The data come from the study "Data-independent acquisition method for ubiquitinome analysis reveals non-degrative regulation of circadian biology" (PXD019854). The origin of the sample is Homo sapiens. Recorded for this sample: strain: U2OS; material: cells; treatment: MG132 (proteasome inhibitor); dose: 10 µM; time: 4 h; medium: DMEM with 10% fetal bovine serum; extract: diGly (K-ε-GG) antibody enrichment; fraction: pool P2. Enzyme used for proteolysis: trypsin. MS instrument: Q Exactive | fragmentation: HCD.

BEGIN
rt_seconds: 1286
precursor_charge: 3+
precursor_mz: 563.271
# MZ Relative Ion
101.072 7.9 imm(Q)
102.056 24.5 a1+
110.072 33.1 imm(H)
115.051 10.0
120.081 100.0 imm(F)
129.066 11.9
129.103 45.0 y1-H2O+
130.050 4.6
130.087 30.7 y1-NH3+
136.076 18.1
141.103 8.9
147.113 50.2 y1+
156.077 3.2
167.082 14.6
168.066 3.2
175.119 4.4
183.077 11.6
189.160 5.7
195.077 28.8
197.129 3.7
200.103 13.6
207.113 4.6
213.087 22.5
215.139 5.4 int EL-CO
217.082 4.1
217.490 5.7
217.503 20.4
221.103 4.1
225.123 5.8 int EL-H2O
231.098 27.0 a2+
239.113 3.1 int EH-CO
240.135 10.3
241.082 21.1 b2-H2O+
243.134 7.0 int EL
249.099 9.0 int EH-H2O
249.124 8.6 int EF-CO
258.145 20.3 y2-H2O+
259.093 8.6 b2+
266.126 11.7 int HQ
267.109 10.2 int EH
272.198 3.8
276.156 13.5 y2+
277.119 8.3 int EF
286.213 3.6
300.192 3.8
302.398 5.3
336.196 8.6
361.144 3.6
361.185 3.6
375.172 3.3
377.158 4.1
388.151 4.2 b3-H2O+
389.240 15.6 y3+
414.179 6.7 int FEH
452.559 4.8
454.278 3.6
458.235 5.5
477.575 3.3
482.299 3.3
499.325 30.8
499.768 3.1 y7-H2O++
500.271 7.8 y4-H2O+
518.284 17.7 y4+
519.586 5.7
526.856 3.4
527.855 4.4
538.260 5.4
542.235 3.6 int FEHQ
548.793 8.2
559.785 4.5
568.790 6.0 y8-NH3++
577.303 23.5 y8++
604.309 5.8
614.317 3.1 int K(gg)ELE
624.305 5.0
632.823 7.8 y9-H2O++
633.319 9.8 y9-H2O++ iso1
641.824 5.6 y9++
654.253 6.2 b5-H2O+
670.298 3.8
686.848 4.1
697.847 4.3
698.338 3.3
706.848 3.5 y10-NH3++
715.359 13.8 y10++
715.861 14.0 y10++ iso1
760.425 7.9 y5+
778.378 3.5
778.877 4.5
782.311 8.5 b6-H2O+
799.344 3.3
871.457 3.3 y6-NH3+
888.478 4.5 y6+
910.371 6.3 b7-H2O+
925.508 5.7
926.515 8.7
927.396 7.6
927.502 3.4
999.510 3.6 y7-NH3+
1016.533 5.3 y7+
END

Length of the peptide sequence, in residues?
12 residues in total.

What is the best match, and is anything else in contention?
EEFEHQQK(gg)ELEK
Chance of being right: 99%

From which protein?
Heat shock cognate 71 kDa protein (HSPA8, P11142), residues 590 to 601.

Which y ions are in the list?
y1, y2, y3, y4, y5, y6, y7, y8, y9 and y10.

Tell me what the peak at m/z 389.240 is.
Peak at m/z 389.240, assigned y3+: the last 3 residues (LEK), charge 1+.